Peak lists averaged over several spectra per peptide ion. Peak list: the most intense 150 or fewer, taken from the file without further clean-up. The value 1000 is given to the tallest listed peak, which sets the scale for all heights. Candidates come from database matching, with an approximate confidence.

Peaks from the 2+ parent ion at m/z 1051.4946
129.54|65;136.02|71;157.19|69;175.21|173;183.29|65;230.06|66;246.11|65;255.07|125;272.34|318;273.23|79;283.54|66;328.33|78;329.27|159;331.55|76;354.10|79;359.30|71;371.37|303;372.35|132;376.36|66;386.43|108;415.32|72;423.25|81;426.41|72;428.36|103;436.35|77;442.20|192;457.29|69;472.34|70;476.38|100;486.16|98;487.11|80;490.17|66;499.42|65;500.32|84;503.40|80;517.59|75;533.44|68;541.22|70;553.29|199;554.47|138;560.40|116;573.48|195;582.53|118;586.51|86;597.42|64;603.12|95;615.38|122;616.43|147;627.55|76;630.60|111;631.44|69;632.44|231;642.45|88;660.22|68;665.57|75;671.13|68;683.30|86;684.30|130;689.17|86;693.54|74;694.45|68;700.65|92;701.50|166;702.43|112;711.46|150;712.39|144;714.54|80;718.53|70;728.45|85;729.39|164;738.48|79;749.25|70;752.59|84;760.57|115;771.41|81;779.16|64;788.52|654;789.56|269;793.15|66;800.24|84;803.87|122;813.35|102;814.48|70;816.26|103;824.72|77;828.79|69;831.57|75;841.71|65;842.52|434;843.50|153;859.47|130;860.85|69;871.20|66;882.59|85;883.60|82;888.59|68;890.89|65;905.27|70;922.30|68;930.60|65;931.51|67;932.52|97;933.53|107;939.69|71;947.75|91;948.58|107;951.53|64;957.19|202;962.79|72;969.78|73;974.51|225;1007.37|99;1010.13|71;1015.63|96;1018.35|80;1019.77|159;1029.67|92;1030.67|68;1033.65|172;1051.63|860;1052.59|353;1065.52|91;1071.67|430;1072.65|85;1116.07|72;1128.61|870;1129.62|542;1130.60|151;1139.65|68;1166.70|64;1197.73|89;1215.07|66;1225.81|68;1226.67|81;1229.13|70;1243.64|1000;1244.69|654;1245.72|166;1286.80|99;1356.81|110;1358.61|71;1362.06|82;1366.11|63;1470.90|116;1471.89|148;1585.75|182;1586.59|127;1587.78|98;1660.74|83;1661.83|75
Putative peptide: IGTNMDNIDGPSVSQSDVPR
Confidence in the match: near certain
Calculated mass: 2100.9746 Da
Share of listed intensity explained: 39%
Marked peaks: 175.21 y1, 272.34 y2, 371.37 y3, 573.48 y5, 701.50 y6, 788.52 y7, 1071.67 y10, 1243.64 y12, 1356.81 y13, 1470.90 y14, 1585.75 y15, 386.43 b4, 632.44 b6, 859.47 b8, 974.51 b9, 157.19 y1-H2O, 1226.67 y12-NH3, 499.42 b5-H2O, 500.32 b5-NH3, 615.38 b6-NH3, 728.45 b7-H2O, 729.39 b7-NH3, 842.52 b8-NH3, 1197.73 b12-H2O, 718.53 a7, 831.57 a8, 1128.61 y11 or b11, 789.56 y7 iso1, 843.50 b8-NH3 iso1, 1072.65 y10 iso1, 1244.69 y12 iso1, 1586.59 y15 iso1

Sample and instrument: The sample under study is from Zea mays. These are HCD spectra. Low-resolution MS/MS; allow 0.5 m/z on fragment masses.